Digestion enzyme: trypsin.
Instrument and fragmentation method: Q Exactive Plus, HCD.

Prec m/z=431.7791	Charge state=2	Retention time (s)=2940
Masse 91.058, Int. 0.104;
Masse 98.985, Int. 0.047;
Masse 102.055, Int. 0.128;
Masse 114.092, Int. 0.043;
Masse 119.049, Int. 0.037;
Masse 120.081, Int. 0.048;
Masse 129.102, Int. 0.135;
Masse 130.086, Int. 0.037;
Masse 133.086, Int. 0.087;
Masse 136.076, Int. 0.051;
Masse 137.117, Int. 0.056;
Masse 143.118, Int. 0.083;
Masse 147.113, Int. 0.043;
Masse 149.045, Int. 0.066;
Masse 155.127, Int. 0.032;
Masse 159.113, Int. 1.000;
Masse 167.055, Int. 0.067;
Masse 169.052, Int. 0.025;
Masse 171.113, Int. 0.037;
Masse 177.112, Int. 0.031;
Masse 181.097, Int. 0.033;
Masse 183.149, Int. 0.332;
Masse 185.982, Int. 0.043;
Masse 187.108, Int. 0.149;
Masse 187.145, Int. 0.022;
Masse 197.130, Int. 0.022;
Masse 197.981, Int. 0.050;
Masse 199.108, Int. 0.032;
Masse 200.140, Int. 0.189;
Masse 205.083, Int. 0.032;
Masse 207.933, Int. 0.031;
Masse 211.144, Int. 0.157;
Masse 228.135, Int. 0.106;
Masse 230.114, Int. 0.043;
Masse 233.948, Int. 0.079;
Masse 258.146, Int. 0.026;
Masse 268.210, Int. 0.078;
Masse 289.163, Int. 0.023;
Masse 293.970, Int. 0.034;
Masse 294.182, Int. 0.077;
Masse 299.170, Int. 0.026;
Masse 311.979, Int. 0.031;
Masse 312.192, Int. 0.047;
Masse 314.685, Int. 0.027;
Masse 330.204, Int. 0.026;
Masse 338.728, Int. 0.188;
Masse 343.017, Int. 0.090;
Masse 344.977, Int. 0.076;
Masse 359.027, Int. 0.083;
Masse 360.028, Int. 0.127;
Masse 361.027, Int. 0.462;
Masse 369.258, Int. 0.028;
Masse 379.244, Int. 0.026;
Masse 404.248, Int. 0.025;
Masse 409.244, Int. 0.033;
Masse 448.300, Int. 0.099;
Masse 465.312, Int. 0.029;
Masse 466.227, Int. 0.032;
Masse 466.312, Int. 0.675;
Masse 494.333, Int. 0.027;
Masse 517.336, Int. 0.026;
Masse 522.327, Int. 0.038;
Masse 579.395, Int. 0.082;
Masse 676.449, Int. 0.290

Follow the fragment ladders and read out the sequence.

The uncharged mass of the precursor at m/z 431.7791 (2+) is 861.544 Da.

Stepping through the y ions from the C-terminus, beginning from water plus a proton (19.018):
y1 155.127: +136.109 = K(+8.01)
y2 268.210: +113.083 = L/I
y3 369.258: +101.048 = T
y4 466.312: +97.054 = P
y5 579.395: +113.083 = L/I
y6 676.449: +97.054 = P
From the final y ion to the whole peptide (MH+): 186.10 = a gap (could be S + V, in either order)

Putting the steps together: [gap 186.10]PLPTLK[Label:13C(6)15N(2)]. This is not a full sequence. Read L as L or I.

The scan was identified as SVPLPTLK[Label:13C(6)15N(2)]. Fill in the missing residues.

SV accounts for the 186.10 gap (calc. 186.100).
Calculated mass 861.542 Da; observed 861.544 Da.

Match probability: 99%
Assigned peaks:
y1-H2O: 137.117
y1: 155.127
a2: 159.113
internal PT-CO: 171.113
internal PT-H2O: 181.097
internal PL-CO: 183.149
b2: 187.108
internal VP: 197.130
internal PT: 199.108
internal PL: 211.144
y2: 268.210
internal LPT-H2O: 294.182
internal LPT: 312.192
y6^2+: 338.728
y3: 369.258
internal PLPT: 409.244
y4-H2O: 448.300
y4: 466.312
internal PLPTL: 522.327
y5: 579.395
y6: 676.449